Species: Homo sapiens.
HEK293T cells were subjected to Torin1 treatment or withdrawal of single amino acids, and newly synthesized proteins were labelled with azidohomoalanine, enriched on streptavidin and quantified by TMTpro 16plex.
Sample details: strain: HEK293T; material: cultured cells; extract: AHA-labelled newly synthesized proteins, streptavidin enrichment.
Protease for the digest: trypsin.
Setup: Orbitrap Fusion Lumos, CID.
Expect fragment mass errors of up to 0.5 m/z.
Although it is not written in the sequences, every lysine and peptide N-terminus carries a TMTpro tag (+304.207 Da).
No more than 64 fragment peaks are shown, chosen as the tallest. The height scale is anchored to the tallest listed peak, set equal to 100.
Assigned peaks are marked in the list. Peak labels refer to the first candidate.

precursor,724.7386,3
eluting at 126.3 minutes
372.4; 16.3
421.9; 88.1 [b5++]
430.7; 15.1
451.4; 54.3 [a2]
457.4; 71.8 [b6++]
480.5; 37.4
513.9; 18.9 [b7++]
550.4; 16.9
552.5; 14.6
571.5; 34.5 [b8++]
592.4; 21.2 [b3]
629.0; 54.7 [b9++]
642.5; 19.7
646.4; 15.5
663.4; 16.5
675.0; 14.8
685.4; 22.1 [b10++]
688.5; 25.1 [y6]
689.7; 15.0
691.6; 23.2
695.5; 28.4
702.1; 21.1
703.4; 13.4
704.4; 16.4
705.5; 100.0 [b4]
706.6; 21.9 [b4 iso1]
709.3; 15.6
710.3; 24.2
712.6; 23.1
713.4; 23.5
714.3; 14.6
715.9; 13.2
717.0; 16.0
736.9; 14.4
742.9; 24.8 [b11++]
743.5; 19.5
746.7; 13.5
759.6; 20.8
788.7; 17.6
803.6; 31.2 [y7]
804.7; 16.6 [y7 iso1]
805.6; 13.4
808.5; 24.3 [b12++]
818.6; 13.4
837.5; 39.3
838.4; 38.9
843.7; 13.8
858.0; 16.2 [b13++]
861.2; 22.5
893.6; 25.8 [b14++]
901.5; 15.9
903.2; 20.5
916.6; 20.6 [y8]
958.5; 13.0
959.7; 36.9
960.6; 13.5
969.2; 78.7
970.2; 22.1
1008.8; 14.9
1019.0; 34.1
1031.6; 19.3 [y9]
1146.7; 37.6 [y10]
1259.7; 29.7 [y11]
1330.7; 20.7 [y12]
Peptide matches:
  SSLIHALDDLDMVAIVR [99%]
Mods: only the fixed ones | Calculated monoisotopic mass: 2171.1945 Da | Matched intensity: 47% | Bond coverage: 12 of 16 | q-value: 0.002 | Source protein: X-ray repair cross-complementing protein 5 (XRCC5, P13010) | Species: Homo sapiens | Order not fixed by the main ion series: S1-L3, I15-R17